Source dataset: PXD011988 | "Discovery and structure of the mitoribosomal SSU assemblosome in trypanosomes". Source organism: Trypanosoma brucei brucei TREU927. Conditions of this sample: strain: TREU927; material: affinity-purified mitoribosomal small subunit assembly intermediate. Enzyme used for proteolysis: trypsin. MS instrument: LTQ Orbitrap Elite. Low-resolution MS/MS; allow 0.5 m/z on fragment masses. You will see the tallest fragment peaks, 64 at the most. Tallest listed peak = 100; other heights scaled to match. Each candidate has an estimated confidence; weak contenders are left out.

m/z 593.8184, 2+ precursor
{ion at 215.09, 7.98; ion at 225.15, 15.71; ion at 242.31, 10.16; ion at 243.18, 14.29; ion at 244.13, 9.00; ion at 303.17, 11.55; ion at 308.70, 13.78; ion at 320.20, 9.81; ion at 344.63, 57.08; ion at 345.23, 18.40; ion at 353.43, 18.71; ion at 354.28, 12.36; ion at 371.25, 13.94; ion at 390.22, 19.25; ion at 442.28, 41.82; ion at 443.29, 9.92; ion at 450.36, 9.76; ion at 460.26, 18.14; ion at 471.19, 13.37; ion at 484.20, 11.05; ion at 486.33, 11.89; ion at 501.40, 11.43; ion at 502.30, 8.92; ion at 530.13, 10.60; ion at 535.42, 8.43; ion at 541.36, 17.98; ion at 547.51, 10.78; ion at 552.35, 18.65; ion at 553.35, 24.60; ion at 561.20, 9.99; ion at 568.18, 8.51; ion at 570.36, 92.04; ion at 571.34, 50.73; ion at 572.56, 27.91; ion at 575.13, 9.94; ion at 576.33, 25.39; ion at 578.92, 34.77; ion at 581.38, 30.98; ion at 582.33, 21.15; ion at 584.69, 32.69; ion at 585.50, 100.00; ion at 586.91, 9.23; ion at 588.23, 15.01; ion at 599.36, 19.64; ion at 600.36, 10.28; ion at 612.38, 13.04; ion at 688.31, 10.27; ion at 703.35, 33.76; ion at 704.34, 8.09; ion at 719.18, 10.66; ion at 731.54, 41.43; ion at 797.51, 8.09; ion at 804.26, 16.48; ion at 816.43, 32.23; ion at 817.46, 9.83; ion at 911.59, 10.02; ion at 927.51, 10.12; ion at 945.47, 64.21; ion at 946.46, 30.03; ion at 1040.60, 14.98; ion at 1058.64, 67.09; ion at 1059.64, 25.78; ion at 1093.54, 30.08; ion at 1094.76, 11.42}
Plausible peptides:
#1 KLELDPTNEK: almost certain
Elemental formula: C51H87N13O19
Precursor error: -1.6 ppm
Share of listed intensity explained: 35%
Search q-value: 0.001
Protein: Uncharacterized protein (Tb09.211.2430, Q38DR3)
Taxon: Trypanosoma brucei
Stretches of unproven order: P6-T7
Peak annotations: 225.15 b2-NH3, 242.31 b2, 371.25 b3, 390.22 y3, 484.20 b4, 581.38 b5-H2O, 584.69 parent-H2O++, 588.23 y5, 599.36 b5, 600.36 b5 13C, 703.35 y6, 704.34 y6 13C, 797.51 b7, 816.43 y7, 817.46 y7 13C, 911.59 b8, 927.51 y8-H2O, 945.47 y8, 946.46 y8 13C, 1040.60 b9, 1058.64 y9, 1059.64 y9 13C